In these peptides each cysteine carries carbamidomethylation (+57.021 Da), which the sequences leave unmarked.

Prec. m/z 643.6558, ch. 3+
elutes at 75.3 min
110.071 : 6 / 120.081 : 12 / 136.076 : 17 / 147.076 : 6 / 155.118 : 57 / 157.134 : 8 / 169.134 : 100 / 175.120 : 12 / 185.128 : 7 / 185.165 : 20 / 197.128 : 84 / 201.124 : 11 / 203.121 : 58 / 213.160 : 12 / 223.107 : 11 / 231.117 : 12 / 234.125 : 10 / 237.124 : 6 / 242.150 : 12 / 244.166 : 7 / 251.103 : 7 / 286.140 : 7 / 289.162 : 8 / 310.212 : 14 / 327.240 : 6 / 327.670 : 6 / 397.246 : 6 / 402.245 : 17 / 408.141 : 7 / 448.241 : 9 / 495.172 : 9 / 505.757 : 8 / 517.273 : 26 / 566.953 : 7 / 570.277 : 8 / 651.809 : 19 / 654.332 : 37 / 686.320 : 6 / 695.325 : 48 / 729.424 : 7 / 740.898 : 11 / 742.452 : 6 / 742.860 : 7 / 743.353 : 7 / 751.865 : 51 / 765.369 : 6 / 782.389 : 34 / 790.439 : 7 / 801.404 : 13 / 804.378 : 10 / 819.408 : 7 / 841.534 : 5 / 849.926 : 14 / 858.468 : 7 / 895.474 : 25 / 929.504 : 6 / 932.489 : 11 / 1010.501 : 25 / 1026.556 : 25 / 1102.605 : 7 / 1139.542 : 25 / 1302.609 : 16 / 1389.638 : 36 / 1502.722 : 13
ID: VMPVISYEDIQHDINR
Match confidence: 0.99
Next best: n/a
Modifications: none; Theoretical neutral mass: 1927.9462 Da; Precursor error: -0.3 ppm; Intensity explained: 79%; Bond coverage: 14 of 15; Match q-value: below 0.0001; Protein match: Indole-3-acetic acid-amido synthetase GH3.6 (GH3-15, A0A3Q7J1F6); Residues: 68-83; Taxon: Solanum lycopersicum; Precursor neutral mass: 1927.946 Da; Stretches of unproven order: V1-M2
Assigned peaks: 175.120 [y1], 289.162 [y2], 402.245 [y3], 517.273 [y4], 654.332 [y5], 327.670 [y5++], 782.389 [y6], 895.474 [y7], 448.241 [y7++], 1010.501 [y8], 505.757 [y8++], 1139.542 [y9], 570.277 [y9++], 1302.609 [y10], 651.809 [y10++], 1389.638 [y11], 695.325 [y11++], 1502.722 [y12], 751.865 [y12++], 801.404 [y13++], 849.926 [y14++], 566.953 [y14+++], 231.117 [b2], 765.369 [y6-NH3], 686.320 [y11-H2O++], 742.860 [y12-H2O++], 743.353 [y12-NH3++], 203.121 [a2], 169.134 [internal-PV-CO], 185.165 [internal-VI-CO], 197.128 [internal-PV], 201.124 [internal-IS], 213.160 [internal-VI], 223.107 [internal-SY-CO], 242.150 [internal-IQ], 251.103 [internal-SY], 310.212 [internal-PVI], 397.246 [internal-PVIS], 408.141 [internal-YED], 495.172 [internal-SYED], 110.071 [Imm-H], 136.076 [Imm-Y]

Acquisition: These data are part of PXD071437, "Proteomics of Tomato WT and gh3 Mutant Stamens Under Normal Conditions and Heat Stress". This sample is of Solanum lycopersicum origin. The protein sample was treated with trypsin for digestion. Tandem mass spectra were obtained on Q Exactive.